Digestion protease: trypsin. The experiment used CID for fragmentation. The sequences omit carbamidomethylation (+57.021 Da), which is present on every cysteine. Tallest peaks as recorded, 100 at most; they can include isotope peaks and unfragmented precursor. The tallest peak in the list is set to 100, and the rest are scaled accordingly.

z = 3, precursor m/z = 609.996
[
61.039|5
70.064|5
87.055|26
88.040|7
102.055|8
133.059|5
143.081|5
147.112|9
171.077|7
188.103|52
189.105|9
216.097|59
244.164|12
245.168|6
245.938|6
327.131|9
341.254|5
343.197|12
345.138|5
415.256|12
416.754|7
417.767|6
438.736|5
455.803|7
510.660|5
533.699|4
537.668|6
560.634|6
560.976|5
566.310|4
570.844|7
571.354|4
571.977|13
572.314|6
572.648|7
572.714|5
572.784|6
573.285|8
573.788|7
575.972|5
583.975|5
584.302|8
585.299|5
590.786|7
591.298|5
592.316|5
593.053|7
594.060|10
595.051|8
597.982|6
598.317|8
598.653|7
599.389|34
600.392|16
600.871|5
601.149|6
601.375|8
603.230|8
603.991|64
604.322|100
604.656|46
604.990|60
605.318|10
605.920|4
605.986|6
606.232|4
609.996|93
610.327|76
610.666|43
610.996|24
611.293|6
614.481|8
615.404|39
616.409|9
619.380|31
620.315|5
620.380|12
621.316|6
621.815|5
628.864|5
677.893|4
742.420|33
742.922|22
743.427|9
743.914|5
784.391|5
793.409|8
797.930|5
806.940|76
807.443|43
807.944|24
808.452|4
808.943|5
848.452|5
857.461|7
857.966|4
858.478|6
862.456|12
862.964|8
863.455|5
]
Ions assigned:
imm. P: 70.064
a1: 87.055
imm. E: 102.055
y1: 147.112
a2: 188.103
a2 isotope: 189.105
b2: 216.097
y2: 244.164
b3-H2O: 327.131
b3: 345.138
y8++: 455.803
y10++: 570.844
y15+++: 571.977
y15+++ isotope: 572.314
y15+++ 2nd isotope: 572.648
parent-H2O+++: 603.991
parent-NH3+++: 604.322
parent-NH3+++ isotope: 604.656
parent-NH3+++ 2nd isotope: 604.990
y12++: 677.893
y13++: 742.420
y13++ isotope: 742.922
y13++ 2nd isotope: 743.427
b14-NH3++: 784.391
y14-H2O++: 797.930
y14++: 806.940
y14++ isotope: 807.443
y14++ 2nd isotope: 807.944
y14++ 3rd isotope: 808.452
y15-H2O++: 848.452
y15++: 857.461
y15++ isotope: 857.966
Candidates:
#1 NTEEVDTEKKSPILPK - very high
Modifications: none
Elemental formula: C79H134N20O29
Monoisotopic mass: 1826.9626 Da
Intensity explained: 50%
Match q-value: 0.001
Measured neutral mass: 1826.966 Da
Residues the ladder does not order: V5-D6, T7-E8, K9-L14